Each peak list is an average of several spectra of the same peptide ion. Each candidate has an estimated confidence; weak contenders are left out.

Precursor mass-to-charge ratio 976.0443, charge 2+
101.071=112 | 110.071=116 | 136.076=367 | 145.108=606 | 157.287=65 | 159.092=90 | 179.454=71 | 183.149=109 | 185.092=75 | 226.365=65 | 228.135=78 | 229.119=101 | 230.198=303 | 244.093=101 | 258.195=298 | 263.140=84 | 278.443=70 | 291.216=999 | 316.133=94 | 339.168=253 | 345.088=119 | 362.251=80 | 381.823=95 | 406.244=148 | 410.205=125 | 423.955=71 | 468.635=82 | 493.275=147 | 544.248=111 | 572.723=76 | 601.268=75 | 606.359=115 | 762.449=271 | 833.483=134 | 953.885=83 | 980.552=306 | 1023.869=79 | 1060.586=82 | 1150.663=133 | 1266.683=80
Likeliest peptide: [+144.1021]-IPSMLDGIFAGVISDK[+144.1021] - almost certain
Mods: an iTRAQ 4-plex tag on the N-terminus and an iTRAQ 4-plex tag on K16
Chemical formula: C83[13C]6H147N19[15N]2O25S
Calculated mass: 1950.0740 Da
Bonds covered: 9 of 15
Matched peaks:
mz,ion
145.108,whole tag
185.092,int(PS)
228.135,int(AGV)
229.119,int(LD)
230.198,a1
258.195,b1
291.216,y1
316.133,int(PSM)
406.244,y2
493.275,y3
544.248,int(PSMLD)
601.268,int(PSMLDG)
606.359,y4
762.449,y6
833.483,y7
980.552,y8
1150.663,y10

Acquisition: Derived from Plasmodium falciparum. Fragmentation | HCD.